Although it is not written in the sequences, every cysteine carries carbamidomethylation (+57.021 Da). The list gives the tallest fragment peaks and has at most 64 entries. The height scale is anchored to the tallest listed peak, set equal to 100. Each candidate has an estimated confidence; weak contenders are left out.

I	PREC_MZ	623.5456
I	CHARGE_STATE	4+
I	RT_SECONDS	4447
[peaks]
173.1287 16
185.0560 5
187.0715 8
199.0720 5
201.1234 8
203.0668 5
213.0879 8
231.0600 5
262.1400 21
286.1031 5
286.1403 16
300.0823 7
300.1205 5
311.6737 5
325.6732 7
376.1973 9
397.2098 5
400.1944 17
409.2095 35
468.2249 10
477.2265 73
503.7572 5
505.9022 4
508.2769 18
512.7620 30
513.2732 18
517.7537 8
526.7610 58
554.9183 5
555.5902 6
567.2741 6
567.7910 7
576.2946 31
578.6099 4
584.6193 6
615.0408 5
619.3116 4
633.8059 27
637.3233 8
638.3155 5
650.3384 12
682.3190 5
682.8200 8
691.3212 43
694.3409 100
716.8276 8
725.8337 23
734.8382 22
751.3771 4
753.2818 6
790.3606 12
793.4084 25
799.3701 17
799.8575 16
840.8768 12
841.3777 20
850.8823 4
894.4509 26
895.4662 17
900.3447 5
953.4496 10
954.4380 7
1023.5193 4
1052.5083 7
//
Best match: ARGDIHTSDVVDDSETVGEVFDK (0.99)
Mods: none; Calculated monoisotopic mass: 2490.1510 Da; Intensity explained: 79%; Bond coverage: 17 of 22; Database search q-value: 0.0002; Source protein: 3-oxo-5-alpha-steroid 4-dehydrogenase C-terminal domain-containing protein (RvY_05613-1, A0A1D1V2B2); Stretches of unproven order: A1-D4, S8-D9, D22-K23
Fragment matches:
173.1287  TV-CO internal
185.0560  SD-H2O internal
187.0715  GE internal
201.1234  TV internal
203.0668  SD internal
231.0600  DD internal
262.1400  y2
286.1403  GDI internal
325.6732  b6²⁺
376.1973  b7²⁺
397.2098  y7²⁺
400.1944  b4
409.2095  y3
468.2249  b9-H2O²⁺
477.2265  b9²⁺
508.2769  y4
513.2732  b5
517.7537  b10-H2O²⁺
526.7610  b10²⁺
576.2946  b11²⁺
619.3116  y5-H2O
633.8059  b12²⁺
637.3233  y5
650.3384  b6
682.3190  b13-H2O²⁺
682.8200  b13-H2O²⁺ isotope
691.3212  b13²⁺
694.3409  y6
725.8337  b14-H2O²⁺
734.8382  b14²⁺
751.3771  b7
790.3606  b15-H2O²⁺
793.4084  y7
840.8768  b16-H2O²⁺
841.3777  b16-NH3²⁺
894.4509  y8
953.4496  b9
1052.5083  b10

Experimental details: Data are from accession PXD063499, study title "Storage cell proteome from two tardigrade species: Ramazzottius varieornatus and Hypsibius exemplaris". Species listed for the study: Ramazzottius varieornatus and Hypsibius exemplaris. Sample conditions: material: storage cells; treatment: starved 48 h. Enzyme used for proteolysis: trypsin. Acquisition details: instrument Orbitrap Exploris 480, fragmentation HCD.